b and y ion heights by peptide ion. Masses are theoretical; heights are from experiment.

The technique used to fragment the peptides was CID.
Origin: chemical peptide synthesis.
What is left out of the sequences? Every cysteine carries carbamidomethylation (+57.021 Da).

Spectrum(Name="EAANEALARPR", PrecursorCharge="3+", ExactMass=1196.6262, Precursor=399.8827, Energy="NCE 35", mz_array=[175.119, 201.087, 214.640, 250.159, 272.124, 272.172, 306.701, 342.219, 386.167, 406.741, 428.273, 463.738, 463.762, 499.281, 499.310, 515.210, 534.799, 586.247, 683.431, 699.331], intensity_array=[1, 1, 2, 20, 5, 5, 31, 88, 1, 100, 1, 81, 81, 27, 27, 1, 1, 1, 1, 1], annotation=["y1", "b2", "y3^2", "y4^2", "b3", "y2", "y5^2", "y6^2", "b4", "y7^2", "y3", "b9^2", "y8^2", "y9^2", "y4", "b5", "y10^2", "b6", "y6", "b7"])

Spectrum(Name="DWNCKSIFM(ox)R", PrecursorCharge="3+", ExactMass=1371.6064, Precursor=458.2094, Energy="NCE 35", mz_array=[175.119, 235.115, 291.657, 302.114, 322.154, 335.173, 352.645, 396.161, 399.221, 416.156, 452.703, 469.223, 479.236, 526.237, 536.257, 576.187, 582.307, 599.755, 669.339, 704.282, 791.314, 904.398], intensity_array=[5, 9, 3, 25, 6, 2, 6, 7, 3, 4, 17, 65, 17, 2, 100, 2, 7, 1, 5, 4, 9, 2], annotation=["y1", "y3^2", "y4^2", "b2", "y2", "y5^2", "b5^2", "b6^2", "y6^2", "b3", "b7^2", "y3", "y7^2", "b8^2", "y8^2", "b4", "y4", "b9^2", "y5", "b5", "b6", "b7"])

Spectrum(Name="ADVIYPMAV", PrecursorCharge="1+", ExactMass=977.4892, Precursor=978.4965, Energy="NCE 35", mz_array=[286.140, 320.164, 399.224, 417.217, 562.287, 580.280, 659.340, 693.364, 790.380, 792.432, 861.417, 907.459], intensity_array=[1, 1, 5, 100, 25, 45, 3, 7, 18, 1, 95, 1], annotation=["b3", "y3", "b4", "y4", "b5", "y5", "b6", "y6", "b7", "y7", "b8", "y8"])

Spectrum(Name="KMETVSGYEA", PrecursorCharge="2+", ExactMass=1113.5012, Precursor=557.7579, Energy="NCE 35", mz_array=[219.098, 260.143, 295.154, 367.181, 382.161, 389.185, 439.182, 448.713, 490.233, 513.234, 526.214, 589.301, 625.283, 676.333, 726.330, 733.355, 855.373, 896.418, 986.414, 1025.461], intensity_array=[6, 1, 1, 1, 3, 4, 7, 10, 8, 100, 31, 27, 3, 9, 7, 6, 4, 32, 6, 6], annotation=["y2", "b2", "b5^2", "b7^2", "y3", "b3", "y4", "b8^2", "b4", "b9^2", "y5", "b5", "y6", "b6", "y7", "b7", "y8", "b8", "y9", "b9"])

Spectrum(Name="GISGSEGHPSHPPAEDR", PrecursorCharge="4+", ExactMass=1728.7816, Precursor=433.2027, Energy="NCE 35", mz_array=[171.113, 175.119, 245.616, 258.145, 274.468, 290.146, 294.143, 315.166, 335.830, 342.669, 349.493, 381.844, 400.523, 402.198, 411.691, 419.188, 437.874, 443.537, 472.548, 490.226, 491.555, 503.241, 519.231, 531.241, 558.261, 572.263, 587.278, 588.262, 600.281, 620.789, 656.307, 684.331, 708.319, 736.829, 821.390], intensity_array=[81, 3, 1, 12, 1, 6, 2, 2, 7, 100, 1, 2, 43, 1, 6, 15, 1, 4, 12, 2, 88, 41, 5, 2, 2, 1, 3, 1, 1, 1, 1, 3, 1, 1, 1], annotation=["b2", "y1", "y4^2", "b3", "y7^3", "y2", "y5^2", "b4", "y9^3", "y6^2", "b11^3", "b12^3", "y11^3", "b5", "b9^2", "y3", "b14^3", "y12^3", "y13^3", "y4", "y14^3", "y9^2", "b16^3", "b6", "y16^3", "b12^2", "y5", "b7", "y11^2", "b13^2", "b14^2", "y6", "y13^2", "y14^2", "y7"])

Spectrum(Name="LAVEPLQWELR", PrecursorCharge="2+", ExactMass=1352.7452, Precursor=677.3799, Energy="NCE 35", mz_array=[284.197, 288.203, 366.195, 413.239, 417.246, 422.737, 471.264, 510.292, 535.785, 585.319, 603.325, 620.838, 623.376, 731.383, 751.435, 844.468, 937.514, 941.520, 1066.557, 1070.563, 1169.631, 1179.641, 1240.668], intensity_array=[7, 3, 1, 18, 5, 1, 28, 1, 6, 27, 12, 4, 3, 5, 7, 2, 3, 100, 4, 25, 7, 3, 1], annotation=["b3", "y2", "y5^2", "b4", "y3", "y6^2", "y7^2", "b5", "y8^2", "y9^2", "y4", "y10^2", "b6", "y5", "b7", "y6", "b8", "y7", "b9", "y8", "y9", "b10", "y10"])

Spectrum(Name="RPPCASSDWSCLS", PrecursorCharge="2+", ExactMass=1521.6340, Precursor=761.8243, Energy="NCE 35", mz_array=[219.134, 254.161, 335.160, 351.214, 378.677, 379.165, 466.197, 511.245, 529.230, 572.746, 582.282, 652.761, 669.314, 709.303, 756.346, 767.303, 854.335, 871.373, 941.367, 1012.404, 1057.452, 1144.484, 1269.487, 1304.515, 1366.540, 1417.599], intensity_array=[1, 1, 1, 1, 1, 2, 2, 1, 2, 2, 2, 18, 1, 100, 1, 1, 1, 5, 1, 1, 11, 8, 2, 6, 1, 1], annotation=["y2", "b2", "b6^2", "b3", "b7^2", "y3", "y4", "b4", "b9^2", "b10^2", "b5", "b11^2", "b6", "b12^2", "b7", "y6", "y7", "b8", "y8", "y9", "b9", "b10", "y11", "b11", "y12", "b12"])

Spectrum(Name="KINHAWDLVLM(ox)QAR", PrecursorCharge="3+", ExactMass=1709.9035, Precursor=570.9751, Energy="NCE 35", mz_array=[175.119, 242.186, 246.156, 247.148, 261.129, 282.666, 317.671, 356.229, 367.205, 374.215, 375.706, 423.747, 433.219, 481.260, 489.761, 493.288, 521.250, 539.296, 564.325, 574.300, 595.838, 609.819, 634.334, 669.355, 678.348, 733.385, 733.403, 735.370, 750.405, 768.903, 791.912, 846.487, 865.432, 961.514, 978.516, 1077.584, 1147.593, 1190.668, 1218.630, 1337.703], intensity_array=[2, 1, 4, 1, 2, 7, 16, 2, 6, 10, 5, 5, 11, 6, 28, 2, 30, 100, 20, 1, 28, 1, 81, 10, 2, 24, 24, 2, 2, 9, 5, 5, 4, 7, 7, 7, 5, 1, 1, 1], annotation=["y1", "b2", "y2", "b4^2", "y4^2", "b5^2", "y5^2", "b3", "y6^2", "y3", "b6^2", "y7^2", "b7^2", "y8^2", "b8^2", "b4", "y4", "b9^2", "b5", "y9^2", "b10^2", "y10^2", "y5", "b11^2", "y11^2", "b12^2", "y6", "y12^2", "b6", "b13^2", "y13^2", "y7", "b7", "y8", "b8", "b9", "y9", "b10", "y10", "b11"])